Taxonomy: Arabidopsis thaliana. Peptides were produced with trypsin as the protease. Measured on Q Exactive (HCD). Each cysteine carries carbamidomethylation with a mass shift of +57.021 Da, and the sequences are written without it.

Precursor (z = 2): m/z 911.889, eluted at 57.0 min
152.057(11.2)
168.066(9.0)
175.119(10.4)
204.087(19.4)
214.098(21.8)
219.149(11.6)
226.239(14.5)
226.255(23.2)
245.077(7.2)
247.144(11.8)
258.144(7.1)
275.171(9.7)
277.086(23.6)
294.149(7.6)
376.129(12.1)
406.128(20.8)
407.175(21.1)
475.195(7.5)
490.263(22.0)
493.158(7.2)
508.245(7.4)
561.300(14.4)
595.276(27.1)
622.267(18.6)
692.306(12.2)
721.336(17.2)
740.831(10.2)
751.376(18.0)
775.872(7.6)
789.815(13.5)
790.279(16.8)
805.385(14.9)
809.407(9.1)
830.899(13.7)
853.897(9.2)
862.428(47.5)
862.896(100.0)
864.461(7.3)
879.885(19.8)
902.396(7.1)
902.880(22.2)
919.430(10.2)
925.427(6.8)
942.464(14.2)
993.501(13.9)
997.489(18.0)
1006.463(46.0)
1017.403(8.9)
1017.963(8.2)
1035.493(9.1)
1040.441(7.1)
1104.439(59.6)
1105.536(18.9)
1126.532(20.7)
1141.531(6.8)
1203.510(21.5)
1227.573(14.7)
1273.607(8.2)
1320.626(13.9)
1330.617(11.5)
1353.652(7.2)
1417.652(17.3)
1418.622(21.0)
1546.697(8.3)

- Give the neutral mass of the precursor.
  Subtract 1.00728 from the m/z and multiply the result by 2: 1821.763 Da.

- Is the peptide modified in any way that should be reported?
  Yep: oxidation on M1 and oxidation on M15.

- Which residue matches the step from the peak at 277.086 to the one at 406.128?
  The difference is 129.042, which corresponds to glutamate (E), residue mass 129.043.

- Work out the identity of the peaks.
  294.149 y2 +M(ox)K; 508.245 y4 +DV; 595.276 y5 +S; 809.407 y7 +TI; 997.489 y9 +ST; 1126.532 y10 +E; 1273.607 y11 +F; 1330.617 y12 +G; 1417.652 y13 +S; 1546.697 y14 +E; 277.086 b2 +M(ox)E; 406.128 b3 +E; 493.158 b4 +S; 1353.652 y13-CH4SO; 902.880 precursor-H2O^2

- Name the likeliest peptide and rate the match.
  M(ox)EESGFESTTISDVM(ox)K, 0.99

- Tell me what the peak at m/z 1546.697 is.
  The m/z 1546.697 peak is y14, meaning the last 14 residues (ESGFESTTISDVMK), charge 1+.